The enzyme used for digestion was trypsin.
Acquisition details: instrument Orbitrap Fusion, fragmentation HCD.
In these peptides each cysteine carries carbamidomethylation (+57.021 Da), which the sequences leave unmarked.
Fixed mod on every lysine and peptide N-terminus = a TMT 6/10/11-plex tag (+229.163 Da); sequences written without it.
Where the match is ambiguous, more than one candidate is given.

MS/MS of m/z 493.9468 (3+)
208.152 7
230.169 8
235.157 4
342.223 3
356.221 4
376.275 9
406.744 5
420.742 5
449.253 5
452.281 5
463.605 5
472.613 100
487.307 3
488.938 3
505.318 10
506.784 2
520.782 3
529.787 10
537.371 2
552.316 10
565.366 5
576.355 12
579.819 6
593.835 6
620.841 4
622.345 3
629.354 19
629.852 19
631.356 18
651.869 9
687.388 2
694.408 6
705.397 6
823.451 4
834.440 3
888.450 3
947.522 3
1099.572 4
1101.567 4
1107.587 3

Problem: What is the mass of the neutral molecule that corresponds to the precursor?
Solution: That works out to 1478.819 Da: (m/z − 1.00728) × 3.

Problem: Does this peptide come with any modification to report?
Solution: Yes. Reportable: oxidation on M1.

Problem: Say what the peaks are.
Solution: 376.275 y1 +K, 505.318 y2 +E, 576.355 y3 +A, 705.397 y4 +E, 834.440 y5 +E, 947.522 y6 +L, 552.316 y7(2+) +R, 487.307 y2-H2O, 687.388 y4-H2O, 472.613 precursor-CH4SO(3+), 230.169 intact tag

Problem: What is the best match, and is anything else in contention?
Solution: M[Oxidation]RLEEAEK
Conf.: confident, 99%